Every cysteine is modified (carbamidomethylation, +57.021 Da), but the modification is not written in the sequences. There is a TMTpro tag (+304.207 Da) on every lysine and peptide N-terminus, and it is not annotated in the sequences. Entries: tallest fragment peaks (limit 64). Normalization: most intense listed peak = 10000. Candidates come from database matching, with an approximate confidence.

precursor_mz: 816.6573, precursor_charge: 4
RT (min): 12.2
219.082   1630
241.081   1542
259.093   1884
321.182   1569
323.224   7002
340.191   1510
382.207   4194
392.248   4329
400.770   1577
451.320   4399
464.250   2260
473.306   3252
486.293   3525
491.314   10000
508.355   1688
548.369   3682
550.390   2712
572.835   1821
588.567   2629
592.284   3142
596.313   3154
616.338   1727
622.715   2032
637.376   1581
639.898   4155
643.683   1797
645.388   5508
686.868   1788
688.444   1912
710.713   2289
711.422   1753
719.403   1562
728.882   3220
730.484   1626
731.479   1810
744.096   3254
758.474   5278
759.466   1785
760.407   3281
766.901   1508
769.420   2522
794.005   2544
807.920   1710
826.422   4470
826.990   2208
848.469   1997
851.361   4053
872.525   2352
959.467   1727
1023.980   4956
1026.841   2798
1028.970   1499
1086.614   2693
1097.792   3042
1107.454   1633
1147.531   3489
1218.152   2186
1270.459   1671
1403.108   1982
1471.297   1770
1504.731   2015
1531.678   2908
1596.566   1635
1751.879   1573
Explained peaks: [(451.32, "y1+"), (550.39, "y2+"), (400.77, "y4++"), (959.47, "y13++"), (1023.98, "y14++"), (392.25, "b1+"), (491.31, "b2+"), (645.39, "b4+"), (758.47, "b5+"), (872.53, "b6+"), (1086.61, "b8+"), (473.31, "b2-H2O+"), (730.48, "a5+"), (382.21, "int(PGLN)")]
First choice: SVPGLNVDMEEEEEEEDIDHLVK
Estimated probability: 0.99
Modified residues: only the fixed ones; Formula: C127[13C]14H225N29[15N]4O52S; Error: -1.4 ppm; Explained intensity: 31%; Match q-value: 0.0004; From protein: Synaptotagmin-like protein 4 (SYTL4, Q96C24); Protein positions: 296-318; Order not shown by the fragments: P3-G4, V7-D8, E11-D19, H20-L21

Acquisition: Sample species: Homo sapiens. Conditions of this sample: run type: fraction series; material: spinal cord tissue; extract: high-pH reversed-phase peptide fraction; fraction: 49. Protein cleavage by trypsin. Measured on Orbitrap Astral (HCD).